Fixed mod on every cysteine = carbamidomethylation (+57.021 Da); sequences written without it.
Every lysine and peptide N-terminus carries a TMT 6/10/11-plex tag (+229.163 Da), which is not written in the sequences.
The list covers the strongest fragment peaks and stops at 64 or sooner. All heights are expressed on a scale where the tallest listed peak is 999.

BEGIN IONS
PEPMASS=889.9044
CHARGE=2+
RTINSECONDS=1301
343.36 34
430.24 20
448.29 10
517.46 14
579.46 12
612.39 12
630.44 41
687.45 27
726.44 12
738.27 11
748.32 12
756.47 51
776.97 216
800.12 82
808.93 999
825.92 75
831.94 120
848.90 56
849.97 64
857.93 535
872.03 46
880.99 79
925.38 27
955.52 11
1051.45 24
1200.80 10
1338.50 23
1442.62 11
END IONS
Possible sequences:
1. ISSLGS[Phospho]QAM[Oxidation]QM[Oxidation]ER - 90%
PTMs: phosphorylation on S6, oxidation on M9 and oxidation on M11; Monoisotopic mass: 1777.7943 Da; Precursor mass error: -0.0 ppm; Backbone bonds with an ion: 7 of 12; Protein: Breakpoint cluster region protein (BCR, P11274); Residues: 200-212; Taxon: Homo sapiens; Order not shown by the fragments: Q7-A8, Q10-R13
Identified fragments: y(4) at 579.46 | y(5) at 726.44 | y(7) at 925.38 | b(1) at 343.36 | b(3) at 517.46 | b(4) at 630.44 | b(5) at 687.45 | y(9)-98 at 1051.45 | y(12)-98 at 1338.50 | b(6)-98 at 756.47 | b(8)-98 at 955.52 | prec-18^2 at 880.99

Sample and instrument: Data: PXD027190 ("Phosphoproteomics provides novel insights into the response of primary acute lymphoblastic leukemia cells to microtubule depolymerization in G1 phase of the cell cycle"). Material from Homo sapiens was analysed. The study asks which protein expression and phosphorylation changes follow microtubule depolymerization by vincristine in G1-phase primary acute lymphoblastic leukemia cells. Elutriated G1 cells were treated with vehicle or vincristine for 12 h, with or without palbociclib pretreatment to block death induction, in biological triplicate and measured by TMT-multiplexed phosphoproteomics and total proteomics. The sample: strain: ALL-5 primary acute lymphoblastic leukemia cells; material: cells (G1 phase, elutriated); health: acute lymphoblastic leukemia; medium: Iscove's Modified Dulbecco's Medium with supplements; extract: phosphopeptide enriched (TiO2 and Fe-NTA). Protease used: trypsin. The data come from Orbitrap Fusion Lumos. Fragment tolerance: 0.5 m/z.